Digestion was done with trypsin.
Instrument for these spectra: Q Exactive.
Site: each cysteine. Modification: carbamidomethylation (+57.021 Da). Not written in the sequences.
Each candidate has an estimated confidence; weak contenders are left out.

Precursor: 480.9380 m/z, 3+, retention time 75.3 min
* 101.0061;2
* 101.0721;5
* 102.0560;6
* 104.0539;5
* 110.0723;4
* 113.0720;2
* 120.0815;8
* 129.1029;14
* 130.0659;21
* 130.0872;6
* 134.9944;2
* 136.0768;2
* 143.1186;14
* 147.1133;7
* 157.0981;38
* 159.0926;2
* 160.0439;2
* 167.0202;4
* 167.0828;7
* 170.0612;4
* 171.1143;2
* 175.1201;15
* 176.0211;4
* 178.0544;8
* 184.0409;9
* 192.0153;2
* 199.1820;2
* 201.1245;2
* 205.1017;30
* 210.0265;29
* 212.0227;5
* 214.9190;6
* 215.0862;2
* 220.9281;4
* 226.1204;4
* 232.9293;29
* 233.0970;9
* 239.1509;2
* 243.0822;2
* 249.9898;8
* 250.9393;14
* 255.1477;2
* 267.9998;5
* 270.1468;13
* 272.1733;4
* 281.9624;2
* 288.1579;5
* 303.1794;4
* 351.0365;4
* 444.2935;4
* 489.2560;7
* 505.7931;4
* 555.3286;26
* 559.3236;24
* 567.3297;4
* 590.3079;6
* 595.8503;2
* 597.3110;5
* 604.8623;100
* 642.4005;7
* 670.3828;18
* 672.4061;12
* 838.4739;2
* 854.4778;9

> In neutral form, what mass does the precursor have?
First m/z − 1.00728, then × 3: 1439.792 Da.

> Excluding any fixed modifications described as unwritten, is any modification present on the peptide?
No modifications to list.

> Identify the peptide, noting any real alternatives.
* TMVVRPDGTLVPR, probability 99%

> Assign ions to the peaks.
104.0539 -> immonium M, 175.1201 -> y1, 205.1017 -> a2, 215.0862 -> b2-H2O, 233.0970 -> b2, 255.1477 -> y2-NH3, 272.1733 -> y2, 505.7931 -> y9²⁺, 555.3286 -> y10²⁺, 604.8623 -> y11²⁺, 642.4005 -> y6, 670.3828 -> y12²⁺, 854.4778 -> y8

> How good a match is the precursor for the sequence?
Error in ppm: +0.2 (calculated m/z 480.9379).

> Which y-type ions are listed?
y1, y2, y6, y8, y9, y10, y11 and y12.

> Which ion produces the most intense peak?
The signal at m/z 604.8623 is annotated y11²⁺: the last 11 residues (VVRPDGTLVPR), charge 2+.